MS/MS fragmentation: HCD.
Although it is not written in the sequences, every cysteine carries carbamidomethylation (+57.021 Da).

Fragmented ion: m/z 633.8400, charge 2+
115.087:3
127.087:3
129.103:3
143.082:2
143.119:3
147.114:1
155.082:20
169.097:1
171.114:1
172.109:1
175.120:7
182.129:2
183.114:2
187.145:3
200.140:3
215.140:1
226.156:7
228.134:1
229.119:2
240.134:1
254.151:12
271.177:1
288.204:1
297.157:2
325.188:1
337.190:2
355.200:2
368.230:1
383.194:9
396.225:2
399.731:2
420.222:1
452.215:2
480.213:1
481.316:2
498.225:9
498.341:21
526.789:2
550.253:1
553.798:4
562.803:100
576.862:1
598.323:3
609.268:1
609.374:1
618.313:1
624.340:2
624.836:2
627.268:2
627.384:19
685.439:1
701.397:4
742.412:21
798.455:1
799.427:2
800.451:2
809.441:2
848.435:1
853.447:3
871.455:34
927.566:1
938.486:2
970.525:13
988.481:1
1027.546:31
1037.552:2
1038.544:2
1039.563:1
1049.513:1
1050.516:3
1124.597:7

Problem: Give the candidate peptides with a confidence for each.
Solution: AAPGVEDEPLLR
Confidence: high, 99%

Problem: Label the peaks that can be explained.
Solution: 115.087 -> a2; 127.087 -> internal-PG-CO; 143.082 -> b2; 155.082 -> internal-PG; 169.097 -> internal-AP; 175.120 -> y1; 229.119 -> internal-VE; 240.134 -> b3; 254.151 -> internal-PGV; 271.177 -> y2-NH3; 288.204 -> y2; 297.157 -> b4; 325.188 -> internal-APGV; 368.230 -> a5; 383.194 -> internal-PGVE; 396.225 -> b5; 481.316 -> y4-NH3; 498.225 -> internal-PGVED; 498.341 -> y4; 553.798 -> y10-H2O 2+; 562.803 -> y10 2+; 598.323 -> y11 2+; 609.374 -> y5-H2O; 624.836 -> precursor-H2O 2+; 627.268 -> internal-PGVEDE; 627.384 -> y5; 742.412 -> y6; 853.447 -> y7-H2O; 871.455 -> y7; 970.525 -> y8; 1027.546 -> y9; 1124.597 -> y10

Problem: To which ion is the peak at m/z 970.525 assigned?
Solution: At m/z 970.525 the ion is y8, which denotes the last 8 residues (VEDEPLLR), charge 1+.

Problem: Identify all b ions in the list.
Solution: b2, b3, b4 and b5.